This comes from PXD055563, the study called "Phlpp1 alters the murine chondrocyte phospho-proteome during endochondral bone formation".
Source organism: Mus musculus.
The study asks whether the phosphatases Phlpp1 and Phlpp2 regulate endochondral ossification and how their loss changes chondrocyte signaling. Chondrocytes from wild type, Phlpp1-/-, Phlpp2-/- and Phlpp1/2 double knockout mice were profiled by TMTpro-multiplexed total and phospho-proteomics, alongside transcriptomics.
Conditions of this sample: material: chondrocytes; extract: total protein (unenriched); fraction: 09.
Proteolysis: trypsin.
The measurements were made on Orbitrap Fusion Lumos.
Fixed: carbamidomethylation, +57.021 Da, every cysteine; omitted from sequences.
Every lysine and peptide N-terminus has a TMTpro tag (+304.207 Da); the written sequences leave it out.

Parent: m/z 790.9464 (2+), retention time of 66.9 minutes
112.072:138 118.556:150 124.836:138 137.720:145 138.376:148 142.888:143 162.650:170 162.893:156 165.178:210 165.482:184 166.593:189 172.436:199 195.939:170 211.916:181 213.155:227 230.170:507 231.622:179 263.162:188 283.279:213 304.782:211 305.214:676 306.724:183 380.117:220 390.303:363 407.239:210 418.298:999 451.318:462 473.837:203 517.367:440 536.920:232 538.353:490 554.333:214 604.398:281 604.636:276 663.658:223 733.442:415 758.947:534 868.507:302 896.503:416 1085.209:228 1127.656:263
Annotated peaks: 418.30 b1; 305.21 whole tag; 758.95 p-64^2; 538.35 y2; 451.32 y1; 517.37 b2; 896.50 b5; 733.44 b4; 390.30 a1; 868.51 a5; 604.40 b3
Top candidate: LVSEYM[Oxidation]SK (confidence 0.99)
Formula: C58[13C]14H119N11[15N]4O21S; Precursor error: +0.4 ppm; Bonds covered: 7 of 7; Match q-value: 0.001; Protein: Alcohol dehydrogenase class-3 (Adh5, P28474); Residues: 331-338; Order not fixed by the main ion series: none